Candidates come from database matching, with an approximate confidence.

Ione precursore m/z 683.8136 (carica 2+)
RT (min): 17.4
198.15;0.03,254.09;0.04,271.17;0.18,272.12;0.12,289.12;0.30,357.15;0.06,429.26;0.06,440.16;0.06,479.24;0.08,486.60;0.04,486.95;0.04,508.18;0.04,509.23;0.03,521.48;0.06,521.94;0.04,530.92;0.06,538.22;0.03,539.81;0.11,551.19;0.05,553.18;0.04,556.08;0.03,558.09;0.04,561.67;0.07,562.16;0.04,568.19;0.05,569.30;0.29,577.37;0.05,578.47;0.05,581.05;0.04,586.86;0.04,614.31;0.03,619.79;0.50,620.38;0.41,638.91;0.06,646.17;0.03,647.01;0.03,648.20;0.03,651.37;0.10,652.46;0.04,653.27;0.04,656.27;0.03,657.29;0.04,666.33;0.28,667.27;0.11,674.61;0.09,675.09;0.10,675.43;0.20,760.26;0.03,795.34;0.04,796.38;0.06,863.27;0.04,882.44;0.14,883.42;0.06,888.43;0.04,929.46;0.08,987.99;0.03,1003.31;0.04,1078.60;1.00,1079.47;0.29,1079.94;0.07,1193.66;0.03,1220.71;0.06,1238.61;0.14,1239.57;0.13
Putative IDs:
  KC[Carbamidomethyl]PVSC[Carbamidomethyl]GVC[Carbamidomethyl]TAK - near certain
Modified residues: carbamidomethylation on C2, carbamidomethylation on C6 and carbamidomethylation on C9 | Calculated monoisotopic mass: 1365.6203 Da | Precursor error: -5.6 ppm | Species: Prymnesium parvum
Peaks accounted for: b_2-18 at 271.17, b_2 at 289.12, y_4 at 479.24, y_10(2+) at 539.81, y_11(2+) at 619.79, parent-18(2+) at 675.09, y_7 at 795.34, y_8 at 882.44, y_8 iso1 at 883.42, b_8 at 888.43, y_10 at 1078.60, y_10 iso1 at 1079.47, y_11 at 1238.61, y_11 iso1 at 1239.57

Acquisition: The material is from Prymnesium parvum. Sample details: strain: 12B1; material: lyophilized cell pellet; extract: tryptic peptides (urea/SDS lysate). The protease here was trypsin. Fragmentation: CID; instrument: Orbitrap Fusion. Expect fragment mass errors of up to 0.5 m/z.